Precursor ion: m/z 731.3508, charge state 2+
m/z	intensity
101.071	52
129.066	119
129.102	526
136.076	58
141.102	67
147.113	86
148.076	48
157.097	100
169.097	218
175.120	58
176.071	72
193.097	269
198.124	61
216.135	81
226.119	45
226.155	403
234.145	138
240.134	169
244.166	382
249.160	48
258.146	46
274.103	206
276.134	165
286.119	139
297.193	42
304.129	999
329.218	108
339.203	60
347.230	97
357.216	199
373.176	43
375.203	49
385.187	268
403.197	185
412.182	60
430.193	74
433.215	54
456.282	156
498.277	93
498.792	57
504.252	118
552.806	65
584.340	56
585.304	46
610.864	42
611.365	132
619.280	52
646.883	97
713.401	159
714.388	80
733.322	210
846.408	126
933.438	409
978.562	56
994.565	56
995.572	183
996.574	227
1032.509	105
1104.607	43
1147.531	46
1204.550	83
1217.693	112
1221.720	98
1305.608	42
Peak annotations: 129.10 (a2) | 157.10 (b2) | 175.12 (y1) | 240.13 (b3-H2O) | 258.15 (b3) | 274.10 (int(TGD)) | 412.18 (b5-H2O) | 430.19 (b5) | 433.22 (y4) | 504.25 (y5) | 619.28 (y6) | 733.32 (y7) | 846.41 (y8) | 933.44 (y9) | 1032.51 (y10) | 1147.53 (y11) | 1204.55 (y12) | 1305.61 (y13)
Peptide candidates:
* GVTGDVSINDAGNSR (0.99)
Calculated mass: 1460.6855 Da; Share of listed intensity explained: 28%; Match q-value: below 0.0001; Residues whose order the peaks leave open: G1-V2, G12-S14

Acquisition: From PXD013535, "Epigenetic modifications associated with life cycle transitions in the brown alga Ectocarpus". The analysed material came from Ectocarpus siliculosus. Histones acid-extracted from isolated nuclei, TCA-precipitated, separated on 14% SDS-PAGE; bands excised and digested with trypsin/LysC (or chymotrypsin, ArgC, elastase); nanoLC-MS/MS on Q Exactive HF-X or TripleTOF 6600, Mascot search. Recorded for this sample: strain: Ec32; material: histones from isolated nuclei; extract: acid-extracted histones, SDS-PAGE gel band, protease digest. Proteins were cut into peptides with trypsin. Spectra were recorded on Q Exactive HF-X using HCD fragmentation.